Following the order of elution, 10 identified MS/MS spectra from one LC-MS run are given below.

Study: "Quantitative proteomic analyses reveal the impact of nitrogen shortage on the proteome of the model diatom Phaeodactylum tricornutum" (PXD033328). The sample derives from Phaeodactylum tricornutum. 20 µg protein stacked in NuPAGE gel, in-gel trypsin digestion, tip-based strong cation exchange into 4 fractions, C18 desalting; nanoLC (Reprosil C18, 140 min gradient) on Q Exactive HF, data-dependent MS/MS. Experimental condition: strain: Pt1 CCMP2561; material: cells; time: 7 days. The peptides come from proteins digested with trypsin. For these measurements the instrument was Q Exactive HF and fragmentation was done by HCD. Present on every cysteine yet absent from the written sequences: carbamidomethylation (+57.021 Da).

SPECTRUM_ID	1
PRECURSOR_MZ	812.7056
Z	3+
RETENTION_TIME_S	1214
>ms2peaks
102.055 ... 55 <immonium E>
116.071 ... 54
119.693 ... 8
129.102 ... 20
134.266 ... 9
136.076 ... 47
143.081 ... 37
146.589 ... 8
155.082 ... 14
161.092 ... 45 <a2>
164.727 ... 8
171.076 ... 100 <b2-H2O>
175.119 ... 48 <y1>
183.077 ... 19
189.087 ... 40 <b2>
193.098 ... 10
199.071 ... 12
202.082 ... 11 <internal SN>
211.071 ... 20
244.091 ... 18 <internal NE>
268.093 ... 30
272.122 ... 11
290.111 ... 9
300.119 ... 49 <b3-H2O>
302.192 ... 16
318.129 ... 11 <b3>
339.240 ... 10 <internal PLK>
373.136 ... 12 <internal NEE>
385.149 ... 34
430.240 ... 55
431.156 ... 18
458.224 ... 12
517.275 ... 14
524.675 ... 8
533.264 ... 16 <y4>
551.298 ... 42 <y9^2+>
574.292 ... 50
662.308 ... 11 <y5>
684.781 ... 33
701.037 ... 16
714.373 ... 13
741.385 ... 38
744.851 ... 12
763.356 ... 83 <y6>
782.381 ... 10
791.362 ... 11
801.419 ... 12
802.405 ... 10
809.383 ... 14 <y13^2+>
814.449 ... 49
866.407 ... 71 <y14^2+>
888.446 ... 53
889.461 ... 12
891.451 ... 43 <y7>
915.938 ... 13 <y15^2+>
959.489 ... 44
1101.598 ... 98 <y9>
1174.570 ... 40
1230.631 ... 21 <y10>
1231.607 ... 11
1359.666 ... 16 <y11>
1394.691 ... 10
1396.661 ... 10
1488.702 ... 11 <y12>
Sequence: STESSNVNEEEEPLKTEEQTR
Confidence: confident

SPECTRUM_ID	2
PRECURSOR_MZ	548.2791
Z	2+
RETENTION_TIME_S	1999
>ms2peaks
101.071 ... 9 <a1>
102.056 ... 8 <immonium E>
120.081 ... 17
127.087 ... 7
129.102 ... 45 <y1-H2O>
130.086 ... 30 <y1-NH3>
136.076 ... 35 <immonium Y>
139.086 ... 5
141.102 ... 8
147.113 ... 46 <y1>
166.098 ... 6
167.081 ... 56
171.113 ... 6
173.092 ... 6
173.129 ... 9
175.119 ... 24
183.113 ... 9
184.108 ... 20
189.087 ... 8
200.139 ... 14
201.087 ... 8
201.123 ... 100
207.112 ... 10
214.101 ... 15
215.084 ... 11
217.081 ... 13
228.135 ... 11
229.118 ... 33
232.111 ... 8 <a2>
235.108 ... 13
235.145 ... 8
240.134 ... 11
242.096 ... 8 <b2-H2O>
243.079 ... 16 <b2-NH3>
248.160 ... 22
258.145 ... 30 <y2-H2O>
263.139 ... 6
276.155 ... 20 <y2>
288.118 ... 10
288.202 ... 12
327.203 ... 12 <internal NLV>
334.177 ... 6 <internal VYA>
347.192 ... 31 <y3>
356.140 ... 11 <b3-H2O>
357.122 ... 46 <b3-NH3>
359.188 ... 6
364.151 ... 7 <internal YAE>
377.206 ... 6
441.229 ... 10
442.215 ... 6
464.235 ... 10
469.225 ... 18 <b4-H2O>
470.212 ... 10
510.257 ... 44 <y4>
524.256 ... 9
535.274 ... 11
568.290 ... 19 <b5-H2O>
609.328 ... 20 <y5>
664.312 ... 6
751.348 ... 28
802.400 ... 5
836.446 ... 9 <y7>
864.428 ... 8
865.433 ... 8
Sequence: QMNLVYAEK
Confidence: confident
Another precursor seems to contribute: DLISEASETK (2+), giving 229.118 (b2), 248.160 (y2), 377.206 (y3), 464.235 (y4), 535.274 (y5), 664.312 (y6), 751.348 (y7), 864.428 (y8)

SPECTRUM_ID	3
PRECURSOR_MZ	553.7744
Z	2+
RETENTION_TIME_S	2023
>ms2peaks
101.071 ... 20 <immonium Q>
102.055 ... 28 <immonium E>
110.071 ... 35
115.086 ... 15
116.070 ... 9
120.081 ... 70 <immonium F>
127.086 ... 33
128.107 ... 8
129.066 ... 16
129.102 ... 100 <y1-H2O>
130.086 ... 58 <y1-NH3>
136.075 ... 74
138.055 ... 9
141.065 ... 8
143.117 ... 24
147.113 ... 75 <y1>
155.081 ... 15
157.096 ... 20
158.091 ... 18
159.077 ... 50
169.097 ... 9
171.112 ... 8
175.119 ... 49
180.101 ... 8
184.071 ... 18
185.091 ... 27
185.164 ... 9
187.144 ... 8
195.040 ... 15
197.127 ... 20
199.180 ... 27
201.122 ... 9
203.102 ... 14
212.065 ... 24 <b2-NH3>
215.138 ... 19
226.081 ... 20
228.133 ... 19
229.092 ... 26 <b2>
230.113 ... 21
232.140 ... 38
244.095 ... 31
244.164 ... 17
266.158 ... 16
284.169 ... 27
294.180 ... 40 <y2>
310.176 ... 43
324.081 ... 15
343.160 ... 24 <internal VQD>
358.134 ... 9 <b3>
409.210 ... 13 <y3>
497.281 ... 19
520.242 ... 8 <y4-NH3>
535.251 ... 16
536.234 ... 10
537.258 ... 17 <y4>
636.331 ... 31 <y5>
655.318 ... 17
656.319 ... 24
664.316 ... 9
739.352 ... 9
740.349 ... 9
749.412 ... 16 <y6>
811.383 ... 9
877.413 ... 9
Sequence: NNEIVQDFK
Confidence: probable

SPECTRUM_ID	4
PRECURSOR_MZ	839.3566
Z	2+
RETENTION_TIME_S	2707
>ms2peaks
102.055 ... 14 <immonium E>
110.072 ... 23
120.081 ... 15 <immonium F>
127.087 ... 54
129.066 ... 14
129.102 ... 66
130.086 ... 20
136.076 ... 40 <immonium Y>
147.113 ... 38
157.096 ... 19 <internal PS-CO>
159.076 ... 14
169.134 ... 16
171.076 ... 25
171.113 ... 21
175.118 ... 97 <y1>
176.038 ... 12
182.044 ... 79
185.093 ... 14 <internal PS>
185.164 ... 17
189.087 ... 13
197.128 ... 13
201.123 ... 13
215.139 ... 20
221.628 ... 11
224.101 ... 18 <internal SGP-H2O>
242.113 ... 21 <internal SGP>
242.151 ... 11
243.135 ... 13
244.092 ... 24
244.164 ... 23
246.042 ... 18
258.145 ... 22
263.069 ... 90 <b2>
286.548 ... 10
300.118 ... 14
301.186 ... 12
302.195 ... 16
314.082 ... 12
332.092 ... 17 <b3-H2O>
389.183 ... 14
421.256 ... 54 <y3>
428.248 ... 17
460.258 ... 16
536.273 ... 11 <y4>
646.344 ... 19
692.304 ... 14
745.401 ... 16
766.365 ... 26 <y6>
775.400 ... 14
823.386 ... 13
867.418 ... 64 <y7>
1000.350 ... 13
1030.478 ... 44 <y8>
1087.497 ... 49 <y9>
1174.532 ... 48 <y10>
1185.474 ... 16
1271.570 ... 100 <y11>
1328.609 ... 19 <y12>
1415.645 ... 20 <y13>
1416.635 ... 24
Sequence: DM[Oxidation]SGPSGYTTEDFVR
Confidence: confident

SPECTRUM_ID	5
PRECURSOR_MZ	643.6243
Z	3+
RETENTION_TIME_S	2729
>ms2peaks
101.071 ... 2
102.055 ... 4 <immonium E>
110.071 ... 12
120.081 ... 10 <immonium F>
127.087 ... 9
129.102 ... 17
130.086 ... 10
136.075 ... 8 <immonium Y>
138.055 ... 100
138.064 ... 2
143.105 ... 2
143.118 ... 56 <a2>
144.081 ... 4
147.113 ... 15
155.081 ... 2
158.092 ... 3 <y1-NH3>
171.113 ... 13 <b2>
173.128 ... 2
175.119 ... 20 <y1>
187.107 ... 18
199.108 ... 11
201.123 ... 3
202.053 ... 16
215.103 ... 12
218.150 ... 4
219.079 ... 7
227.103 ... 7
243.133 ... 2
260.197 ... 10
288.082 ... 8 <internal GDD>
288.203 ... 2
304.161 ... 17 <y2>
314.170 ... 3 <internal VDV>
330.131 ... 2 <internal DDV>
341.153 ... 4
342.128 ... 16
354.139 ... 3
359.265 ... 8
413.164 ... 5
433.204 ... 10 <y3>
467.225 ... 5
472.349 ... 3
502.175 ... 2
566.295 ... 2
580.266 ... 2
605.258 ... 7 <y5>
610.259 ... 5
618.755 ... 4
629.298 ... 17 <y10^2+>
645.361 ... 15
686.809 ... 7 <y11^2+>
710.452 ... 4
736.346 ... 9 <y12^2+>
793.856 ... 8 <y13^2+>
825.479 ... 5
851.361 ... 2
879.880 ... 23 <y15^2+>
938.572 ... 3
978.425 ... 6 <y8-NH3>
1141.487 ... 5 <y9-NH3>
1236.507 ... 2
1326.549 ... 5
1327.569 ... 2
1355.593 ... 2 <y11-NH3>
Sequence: AVGDDVDVYSFRGDEER
Confidence: confident

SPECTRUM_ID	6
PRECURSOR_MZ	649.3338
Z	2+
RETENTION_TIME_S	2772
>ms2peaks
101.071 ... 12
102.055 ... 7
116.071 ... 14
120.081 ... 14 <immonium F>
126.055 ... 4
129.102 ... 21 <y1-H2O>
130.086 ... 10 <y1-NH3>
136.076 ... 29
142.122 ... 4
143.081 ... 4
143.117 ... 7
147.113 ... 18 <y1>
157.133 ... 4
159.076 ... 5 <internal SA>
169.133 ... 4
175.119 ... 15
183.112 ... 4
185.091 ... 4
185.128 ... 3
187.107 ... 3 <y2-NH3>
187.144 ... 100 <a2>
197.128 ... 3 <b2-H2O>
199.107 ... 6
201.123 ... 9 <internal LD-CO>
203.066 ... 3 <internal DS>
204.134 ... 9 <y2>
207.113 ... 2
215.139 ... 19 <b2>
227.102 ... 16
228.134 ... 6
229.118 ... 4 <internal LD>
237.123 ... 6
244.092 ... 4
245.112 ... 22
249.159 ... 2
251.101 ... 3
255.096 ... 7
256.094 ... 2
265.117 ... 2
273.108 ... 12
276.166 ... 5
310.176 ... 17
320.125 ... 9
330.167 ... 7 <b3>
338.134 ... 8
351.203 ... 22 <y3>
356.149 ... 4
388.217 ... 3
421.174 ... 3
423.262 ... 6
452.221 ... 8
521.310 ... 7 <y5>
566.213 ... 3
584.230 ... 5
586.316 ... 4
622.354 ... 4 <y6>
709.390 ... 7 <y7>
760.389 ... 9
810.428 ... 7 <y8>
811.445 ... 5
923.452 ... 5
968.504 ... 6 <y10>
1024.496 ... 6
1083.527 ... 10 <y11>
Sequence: TLDSATSTGIFGK
Confidence: confident

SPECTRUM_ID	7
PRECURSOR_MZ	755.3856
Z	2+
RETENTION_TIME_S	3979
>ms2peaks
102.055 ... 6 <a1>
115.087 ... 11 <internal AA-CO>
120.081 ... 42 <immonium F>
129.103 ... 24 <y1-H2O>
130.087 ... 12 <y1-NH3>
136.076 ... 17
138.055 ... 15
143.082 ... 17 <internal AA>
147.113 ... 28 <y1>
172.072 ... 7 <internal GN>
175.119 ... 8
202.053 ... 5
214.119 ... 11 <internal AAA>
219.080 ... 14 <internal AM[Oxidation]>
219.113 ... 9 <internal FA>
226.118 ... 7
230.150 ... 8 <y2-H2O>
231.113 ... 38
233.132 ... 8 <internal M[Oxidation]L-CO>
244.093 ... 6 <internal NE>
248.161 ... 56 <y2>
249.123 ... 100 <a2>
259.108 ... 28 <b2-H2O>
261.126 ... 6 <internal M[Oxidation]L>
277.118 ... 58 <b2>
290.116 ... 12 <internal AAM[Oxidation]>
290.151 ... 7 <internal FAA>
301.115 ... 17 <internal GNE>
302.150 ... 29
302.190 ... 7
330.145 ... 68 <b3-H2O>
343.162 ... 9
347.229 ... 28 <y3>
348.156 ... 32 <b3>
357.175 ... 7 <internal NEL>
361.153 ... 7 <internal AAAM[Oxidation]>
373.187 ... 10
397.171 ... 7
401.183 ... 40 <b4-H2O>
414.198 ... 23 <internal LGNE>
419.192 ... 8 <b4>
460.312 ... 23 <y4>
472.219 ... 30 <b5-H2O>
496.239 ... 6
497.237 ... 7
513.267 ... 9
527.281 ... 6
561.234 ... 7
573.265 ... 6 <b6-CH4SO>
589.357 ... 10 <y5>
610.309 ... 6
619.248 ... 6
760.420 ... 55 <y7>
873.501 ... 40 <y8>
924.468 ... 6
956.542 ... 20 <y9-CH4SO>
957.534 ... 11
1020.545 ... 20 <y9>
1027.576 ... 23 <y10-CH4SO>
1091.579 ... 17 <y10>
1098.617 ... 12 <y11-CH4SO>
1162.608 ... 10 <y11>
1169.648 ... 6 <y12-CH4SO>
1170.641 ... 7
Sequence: EFAAAM[Oxidation]LGNELVTK
Confidence: confident

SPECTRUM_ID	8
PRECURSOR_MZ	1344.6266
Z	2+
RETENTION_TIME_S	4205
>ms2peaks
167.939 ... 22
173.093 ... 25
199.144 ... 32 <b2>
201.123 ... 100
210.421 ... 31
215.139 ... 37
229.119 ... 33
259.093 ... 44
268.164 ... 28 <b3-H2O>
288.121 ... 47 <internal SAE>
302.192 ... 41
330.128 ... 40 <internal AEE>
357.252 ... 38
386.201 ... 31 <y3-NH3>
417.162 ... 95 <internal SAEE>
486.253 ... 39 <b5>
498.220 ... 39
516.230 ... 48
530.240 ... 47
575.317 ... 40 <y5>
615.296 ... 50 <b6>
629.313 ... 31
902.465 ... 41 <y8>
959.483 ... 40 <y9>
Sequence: VVSAEEIPDGWM[Oxidation]GLDNGPETTAQQK
Confidence: probable

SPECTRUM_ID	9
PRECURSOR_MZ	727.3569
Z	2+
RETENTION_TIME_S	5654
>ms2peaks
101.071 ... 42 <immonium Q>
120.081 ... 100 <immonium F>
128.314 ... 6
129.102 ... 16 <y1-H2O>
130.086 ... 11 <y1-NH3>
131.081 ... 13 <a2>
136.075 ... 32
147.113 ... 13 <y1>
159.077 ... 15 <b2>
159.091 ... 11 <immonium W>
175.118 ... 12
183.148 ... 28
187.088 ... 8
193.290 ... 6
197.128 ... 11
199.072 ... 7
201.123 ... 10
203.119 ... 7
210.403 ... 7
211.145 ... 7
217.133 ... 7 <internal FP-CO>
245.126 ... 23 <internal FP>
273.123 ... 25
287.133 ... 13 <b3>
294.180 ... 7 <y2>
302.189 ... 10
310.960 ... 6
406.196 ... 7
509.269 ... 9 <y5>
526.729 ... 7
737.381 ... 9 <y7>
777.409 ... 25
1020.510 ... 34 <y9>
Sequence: SAQFPWLDGASFK
Confidence: confident

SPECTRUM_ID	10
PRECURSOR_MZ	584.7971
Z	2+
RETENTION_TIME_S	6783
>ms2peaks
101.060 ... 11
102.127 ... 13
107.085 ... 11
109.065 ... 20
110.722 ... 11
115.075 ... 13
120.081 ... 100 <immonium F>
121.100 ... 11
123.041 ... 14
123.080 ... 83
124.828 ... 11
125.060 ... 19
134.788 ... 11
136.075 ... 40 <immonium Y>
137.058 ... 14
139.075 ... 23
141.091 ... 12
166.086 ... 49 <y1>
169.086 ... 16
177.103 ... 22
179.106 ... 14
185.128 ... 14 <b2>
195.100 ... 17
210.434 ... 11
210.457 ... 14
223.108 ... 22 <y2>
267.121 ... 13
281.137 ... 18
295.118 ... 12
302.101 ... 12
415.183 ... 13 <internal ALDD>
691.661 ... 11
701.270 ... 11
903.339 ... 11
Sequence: ALYALDDALGF
Confidence: probable